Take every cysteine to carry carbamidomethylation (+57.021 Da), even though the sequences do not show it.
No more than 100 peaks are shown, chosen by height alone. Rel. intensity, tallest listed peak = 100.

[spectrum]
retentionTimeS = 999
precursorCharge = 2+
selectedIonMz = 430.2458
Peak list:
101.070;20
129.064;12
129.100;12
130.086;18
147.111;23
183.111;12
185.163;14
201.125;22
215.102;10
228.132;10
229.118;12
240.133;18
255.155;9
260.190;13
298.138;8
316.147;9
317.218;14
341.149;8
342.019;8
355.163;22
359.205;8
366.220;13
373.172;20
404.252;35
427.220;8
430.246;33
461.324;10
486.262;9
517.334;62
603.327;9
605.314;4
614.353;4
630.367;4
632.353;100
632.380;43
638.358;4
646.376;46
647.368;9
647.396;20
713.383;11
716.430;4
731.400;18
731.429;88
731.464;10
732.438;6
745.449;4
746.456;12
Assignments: 147.111 [y1], 404.252 [y4], 632.353 [y6], 731.429 [y7], 366.220 [y7++], 228.132 [b2], 713.383 [b7], 129.100 [y1-H2O], 130.086 [y1-NH3], 614.353 [y6-H2O], 101.070 [a1], 430.246 [parent++], 732.438 [y7 isotope]
Top hit: QVVEGLSK
Confidence in the match: probable
Modified residues: none | Molecular formula: C37H66N10O13 | Calculated mass: 858.4811 Da | Precursor mass error: -4.7 ppm | Matched intensity: 43% | Cleavages seen: 4 of 7 | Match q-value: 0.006

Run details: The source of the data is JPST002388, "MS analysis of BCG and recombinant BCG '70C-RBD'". The sample: organism: Mycobacterium bovis BCG; medium: Sauton medium; extract: SDS-PAGE gel band, in-gel trypsin digest. Enzymatic digestion was performed using trypsin. Acquisition instrument: TripleTOF 5600.